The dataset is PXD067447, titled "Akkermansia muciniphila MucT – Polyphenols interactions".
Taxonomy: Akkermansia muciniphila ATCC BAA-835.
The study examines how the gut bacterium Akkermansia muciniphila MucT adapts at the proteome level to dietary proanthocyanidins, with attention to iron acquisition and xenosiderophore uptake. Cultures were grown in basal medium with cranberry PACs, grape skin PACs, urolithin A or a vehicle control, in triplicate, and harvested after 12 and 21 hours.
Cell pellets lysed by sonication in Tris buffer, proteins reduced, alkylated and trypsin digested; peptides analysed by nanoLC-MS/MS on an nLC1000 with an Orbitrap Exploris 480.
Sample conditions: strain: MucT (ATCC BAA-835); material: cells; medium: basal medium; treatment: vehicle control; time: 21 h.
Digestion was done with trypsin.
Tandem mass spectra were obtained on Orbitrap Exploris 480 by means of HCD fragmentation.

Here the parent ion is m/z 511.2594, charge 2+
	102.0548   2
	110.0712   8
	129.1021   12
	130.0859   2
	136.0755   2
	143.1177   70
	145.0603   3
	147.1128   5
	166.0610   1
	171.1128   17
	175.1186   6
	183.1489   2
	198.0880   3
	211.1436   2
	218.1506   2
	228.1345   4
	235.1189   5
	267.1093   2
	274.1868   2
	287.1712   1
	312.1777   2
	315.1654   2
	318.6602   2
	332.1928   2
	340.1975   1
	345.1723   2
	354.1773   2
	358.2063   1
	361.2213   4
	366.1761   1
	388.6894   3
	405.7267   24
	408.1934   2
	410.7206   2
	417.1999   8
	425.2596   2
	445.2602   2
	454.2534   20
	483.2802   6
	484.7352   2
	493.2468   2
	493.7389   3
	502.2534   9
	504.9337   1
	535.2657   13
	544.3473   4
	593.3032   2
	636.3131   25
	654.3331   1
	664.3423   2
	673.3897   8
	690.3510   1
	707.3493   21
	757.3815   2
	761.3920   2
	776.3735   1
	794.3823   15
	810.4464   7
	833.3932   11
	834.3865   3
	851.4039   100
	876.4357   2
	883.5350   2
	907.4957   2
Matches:
1. GIGSATC(+71.04)SVR, 75%
2. GLGSATC(+71.04)SVR, 15%
These differ only by I and L, which have the same mass.
Fragment annotation (best match):
* 143.1177 = a2+
* 145.0603 = int GS
* 171.1128 = b2+
* 175.1186 = y1+
* 228.1345 = b3+
* 274.1868 = y2+
* 287.1712 = a4+
* 315.1654 = b4+
* 318.6602 = y5++
* 345.1723 = y6-H2O++
* 354.1773 = y6++
* 361.2213 = y3+
* 388.6894 = y7-H2O++
* 417.1999 = y8-H2O++
* 502.2534 = p-H2O++
* 535.2657 = y4+
* 636.3131 = y5+
* 707.3493 = y6+
* 776.3735 = y7-H2O+
* 794.3823 = y7+
* 833.3932 = y8-H2O+
* 851.4039 = y8+